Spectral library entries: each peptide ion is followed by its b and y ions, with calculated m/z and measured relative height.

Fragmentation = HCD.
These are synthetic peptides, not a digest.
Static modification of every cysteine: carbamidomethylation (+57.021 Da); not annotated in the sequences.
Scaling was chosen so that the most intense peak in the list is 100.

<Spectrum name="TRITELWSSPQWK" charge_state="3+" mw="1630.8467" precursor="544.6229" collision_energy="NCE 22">
<mass_to_charge>147.113 258.156 279.655 301.169 323.171 333.192 357.711 366.687 371.240 450.751 459.727 461.251 472.288 494.267 516.269 537.783 558.303 601.330 645.336 714.414 732.367 900.494 918.447 987.526 1031.531 1074.558 1299.669</mass_to_charge>
<y>6 1 8 3 7 6 6 8 1 32 19 1 2 10 7 1 43 42 32 100 88 13 17 2 1 2 1</y>
<ann>"y1" "b2" "y4^2+" "b5^2+" "y5^2+" "y2" "b6^2+" "y6^2+" "b3" "b7^2+" "y7^2+" "y3" "b4" "b8^2+" "y8^2+" "b9^2+" "y4" "b5" "y5" "b6" "y6" "b7" "y7" "b8" "y8" "b9" "b11"</ann>
</Spectrum>

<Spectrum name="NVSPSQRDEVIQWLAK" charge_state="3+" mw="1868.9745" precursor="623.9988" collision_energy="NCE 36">
<mass_to_charge>147.113 214.119 218.150 301.151 331.234 517.313 645.372 736.896 758.456 785.423 828.939</mass_to_charge>
<y>65 94 89 23 34 38 22 23 14 76 100</y>
<ann>"y1" "b2" "y2" "b3" "y3" "y4" "y5" "y12^2+" "y6" "y13^2+" "y14^2+"</ann>
</Spectrum>

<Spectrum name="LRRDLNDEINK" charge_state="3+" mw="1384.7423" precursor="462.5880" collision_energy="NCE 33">
<mass_to_charge>147.113 213.650 261.156 270.192 271.164 327.706 374.240 384.727 442.241 503.282 506.762 541.320 563.304 620.326 654.405 768.448 845.436 883.474 1012.517</mass_to_charge>
<y>13 1 8 1 10 1 2 6 99 2 100 2 19 23 1 2 1 2 1</y>
<ann>"y1" "b3^2+" "y2" "b2" "b4^2+" "b5^2+" "y3" "b6^2+" "b7^2+" "y4" "b8^2+" "b4" "b9^2+" "b10^2+" "b5" "b6" "y7" "b7" "b8"</ann>
</Spectrum>

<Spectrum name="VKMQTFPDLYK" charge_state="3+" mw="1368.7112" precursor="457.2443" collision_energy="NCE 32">
<mass_to_charge>147.113 228.171 244.138 294.662 310.176 318.174 359.211 368.197 391.708 423.260 487.270 538.287 588.317 635.340 635.829 735.386 782.408 883.456 947.466 1011.515 1142.555</mass_to_charge>
<y>42 8 1 4 45 43 4 1 1 30 3 24 12 100 3 1 4 2 1 1 1</y>
<ann>"y1" "b2" "b4^2+" "b5^2+" "y2" "y5^2+" "b3" "b6^2+" "y6^2+" "y3" "b4" "y4" "b5" "y5" "y10^2+" "b6" "y6" "y7" "b8" "y8" "y9"</ann>
</Spectrum>

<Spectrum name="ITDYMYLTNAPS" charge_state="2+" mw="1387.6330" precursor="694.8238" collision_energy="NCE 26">
<mass_to_charge>106.050 203.103 215.139 274.140 330.166 388.183 489.230 493.229 602.314 624.270 787.333 900.417 1115.508 1186.545</mass_to_charge>
<y>5 100 4 7 3 2 4 3 3 4 6 3 2 17</y>
<ann>"y1" "y2" "b2" "y3" "b3" "y4" "y5" "b4" "y6" "b5" "b6" "b7" "b9" "b10"</ann>
</Spectrum>

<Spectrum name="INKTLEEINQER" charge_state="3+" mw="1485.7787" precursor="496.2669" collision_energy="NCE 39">
<mass_to_charge>175.119 228.134 304.162 356.229 432.220 457.277 546.263 659.347 687.355 699.404 788.390 917.432 1030.516 1131.564</mass_to_charge>
<y>100 14 12 5 24 10 91 28 6 6 18 9 13 13</y>
<ann>"y1" "b2" "y2" "b3" "y3" "b4" "y4" "y5" "y11^2+" "b6" "y6" "y7" "y8" "y9"</ann>
</Spectrum>

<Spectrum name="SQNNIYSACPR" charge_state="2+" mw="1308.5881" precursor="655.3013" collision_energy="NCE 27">
<mass_to_charge>175.119 216.098 272.172 330.141 432.202 444.184 503.239 547.756 557.268 590.271 720.331 753.335 866.419 980.462 1094.505</mass_to_charge>
<y>2 25 11 5 11 13 10 1 17 33 2 100 18 14 28</y>
<ann>"y1" "b2" "y2" "b3" "y3" "b4" "y4" "y9^2+" "b5" "y5" "b6" "y6" "y7" "y8" "y9"</ann>
</Spectrum>

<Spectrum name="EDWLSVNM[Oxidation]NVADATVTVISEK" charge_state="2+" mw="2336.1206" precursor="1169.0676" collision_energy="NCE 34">
<mass_to_charge>147.113 245.077 363.187 431.156 476.271 544.240 575.340 676.388 775.456 947.541 1062.568 1133.605 1232.673 1346.716 1607.795</mass_to_charge>
<y>45 48 100 71 70 12 19 75 12 36 44 83 15 15 19</y>
<ann>"y1" "b2" "y3" "b3" "y4" "b4" "y5" "y6" "y7" "y9" "y10" "y11" "y12" "y13" "y15"</ann>
</Spectrum>

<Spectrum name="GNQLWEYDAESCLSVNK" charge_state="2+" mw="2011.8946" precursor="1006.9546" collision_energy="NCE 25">
<mass_to_charge>261.156 300.130 360.224 413.214 447.256 599.294 728.336 807.403 891.400 936.445 1122.510 1285.573 1414.615 1600.695 1713.779</mass_to_charge>
<y>15 68 10 49 37 22 18 34 20 18 45 62 81 100 18</y>
<ann>"y2" "b3" "y3" "b4" "y4" "b5" "b6" "y7" "b7" "y8" "y10" "y11" "y12" "y13" "y14"</ann>
</Spectrum>

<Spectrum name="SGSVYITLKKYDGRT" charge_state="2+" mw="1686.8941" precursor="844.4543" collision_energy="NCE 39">
<mass_to_charge>145.061 232.093 333.188 448.215 541.304 611.278 739.373 867.468 980.552 1081.600 1194.684 1357.747</mass_to_charge>
<y>18 45 100 42 11 25 27 25 26 48 21 16</y>
<ann>"b2" "b3" "y3" "y4" "y9^2+" "y5" "y6" "y7" "y8" "y9" "y10" "y11"</ann>
</Spectrum>